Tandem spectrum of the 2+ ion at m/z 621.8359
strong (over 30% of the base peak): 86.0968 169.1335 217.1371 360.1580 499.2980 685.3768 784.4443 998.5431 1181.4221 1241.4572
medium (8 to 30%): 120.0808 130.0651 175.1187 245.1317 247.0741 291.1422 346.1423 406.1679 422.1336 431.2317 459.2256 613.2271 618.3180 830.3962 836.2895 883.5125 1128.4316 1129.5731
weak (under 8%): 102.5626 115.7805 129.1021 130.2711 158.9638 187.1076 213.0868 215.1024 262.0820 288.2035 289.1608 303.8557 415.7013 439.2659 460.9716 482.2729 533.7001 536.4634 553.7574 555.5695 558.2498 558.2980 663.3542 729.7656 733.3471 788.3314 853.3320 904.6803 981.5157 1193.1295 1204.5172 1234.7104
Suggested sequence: IMDVVWPGGIR (very high)
Modified residues: none; Calculated mass: 1241.6591 Da; Bond coverage: 8 of 10; Source protein: Ammonium transporter (amt1, A0A060HFT5); Position in protein: 469-479; Observed mass: 1241.657 Da
Annotated peaks: immonium L/I (86.0968); y_1 (175.1187); internal DV-CO (187.1076); internal DV (215.1024); a_2 (217.1371); b_2 (245.1317); internal MD (247.0741); y_2 (288.2035); internal MDV (346.1423); b_3 (360.1580); a_4 (431.2317); b_4 (459.2256); y_5-NH3 (482.2729); y_5 (499.2980); b_5 (558.2980); y_6 (685.3768); y_7 (784.4443); y_8 (883.5125); y_9-NH3 (981.5157); y_9 (998.5431); y_10 (1129.5731)

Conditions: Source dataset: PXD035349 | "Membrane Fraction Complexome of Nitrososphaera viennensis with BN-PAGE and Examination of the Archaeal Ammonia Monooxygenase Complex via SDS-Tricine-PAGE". The sample originates from Nitrososphaera viennensis EN76. Sample conditions: strain: EN76; material: membrane fraction; medium: freshwater medium with ammonium chloride and pyruvate; setting: continuous bioreactor culture; extract: n-dodecyl-beta-D-maltoside solubilised membrane proteins, gel bands. Digestion protease: trypsin. Acquired on Q Exactive HF. The peak lists were processed by MaxQuant, which moves fragments of known charge to their 1+ m/z.